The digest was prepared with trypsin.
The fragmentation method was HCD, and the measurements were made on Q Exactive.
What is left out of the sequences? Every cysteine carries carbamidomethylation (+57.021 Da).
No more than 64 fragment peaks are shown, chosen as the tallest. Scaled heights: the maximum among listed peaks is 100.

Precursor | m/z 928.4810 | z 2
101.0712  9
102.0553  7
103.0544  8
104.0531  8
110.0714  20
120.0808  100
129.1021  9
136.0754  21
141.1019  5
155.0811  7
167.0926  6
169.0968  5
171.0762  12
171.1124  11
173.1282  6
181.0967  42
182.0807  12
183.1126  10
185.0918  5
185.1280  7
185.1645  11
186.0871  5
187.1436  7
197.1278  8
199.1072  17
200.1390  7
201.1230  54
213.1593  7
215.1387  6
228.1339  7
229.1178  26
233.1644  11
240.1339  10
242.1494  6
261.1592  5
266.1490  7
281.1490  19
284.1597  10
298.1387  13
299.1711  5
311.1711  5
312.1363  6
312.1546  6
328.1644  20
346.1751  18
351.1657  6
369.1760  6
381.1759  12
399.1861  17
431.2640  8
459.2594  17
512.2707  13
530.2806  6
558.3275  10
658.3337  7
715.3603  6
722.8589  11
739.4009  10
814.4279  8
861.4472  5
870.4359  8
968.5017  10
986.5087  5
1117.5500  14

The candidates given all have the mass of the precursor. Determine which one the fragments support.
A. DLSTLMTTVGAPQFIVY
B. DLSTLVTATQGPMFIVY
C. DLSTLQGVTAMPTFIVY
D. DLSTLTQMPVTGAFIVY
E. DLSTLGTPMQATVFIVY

C (DLSTLQGVTAMPTFIVY). b and y ions matched to peaks: 4 for A, 4 for B, 11 for C, 4 for D and 4 for E.

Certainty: 0.99
Peak annotations:
imm Q: 101.0712
imm M: 104.0531
imm F: 120.0808
imm Y: 136.0754
internal PT-28: 171.1124
internal PT-18: 181.0967
y1: 182.0807
internal IV-28: 185.1645
internal QG: 186.0871
internal TL-28: 187.1436
internal TL-18: 197.1278
internal PT: 199.1072
a2: 201.1230
internal IV: 213.1593
internal TL: 215.1387
b2: 229.1178
internal FI-28: 233.1644
internal LQ: 242.1494
internal FI: 261.1592
y2: 281.1490
b3-18: 298.1387
internal LQG: 299.1711
internal PTF-18: 328.1644
internal PTF: 346.1751
b4-18: 399.1861
internal PTFI: 459.2594
b5-18: 512.2707
b5: 530.2806
internal PTFIV: 558.3275
b6: 658.3337
b7: 715.3603
y6: 739.4009
b8: 814.4279
y7: 870.4359
b10-18: 968.5017
b10: 986.5087
b11: 1117.5500